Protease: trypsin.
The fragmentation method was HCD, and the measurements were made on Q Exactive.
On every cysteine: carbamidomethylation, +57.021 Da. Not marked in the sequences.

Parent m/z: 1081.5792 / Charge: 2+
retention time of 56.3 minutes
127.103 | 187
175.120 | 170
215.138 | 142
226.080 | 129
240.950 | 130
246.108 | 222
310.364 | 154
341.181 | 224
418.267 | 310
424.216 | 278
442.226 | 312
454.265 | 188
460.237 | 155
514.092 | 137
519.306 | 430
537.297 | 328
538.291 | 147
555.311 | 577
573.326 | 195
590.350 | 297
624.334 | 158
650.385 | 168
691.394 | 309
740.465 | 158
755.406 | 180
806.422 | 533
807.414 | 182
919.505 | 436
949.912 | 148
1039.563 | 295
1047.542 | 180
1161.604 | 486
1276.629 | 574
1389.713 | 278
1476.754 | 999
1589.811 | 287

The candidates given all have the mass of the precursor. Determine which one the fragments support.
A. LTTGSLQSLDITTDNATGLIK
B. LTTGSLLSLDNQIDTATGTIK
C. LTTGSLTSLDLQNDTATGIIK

Candidate B. For the b and y ions, the match counts are 4 for A, 13 for B and 4 for C.

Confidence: 99%
Annotated peaks:
1476.754,y14
555.311,b6-H2O
1276.629,y12
806.422,y8
1161.604,y11
919.505,y9
519.306,y5
442.226,b5-H2O
418.267,y4
691.394,y7
590.350,y6
1389.713,y13
246.108,int. TGS
573.326,b6
460.237,b5
215.138,b2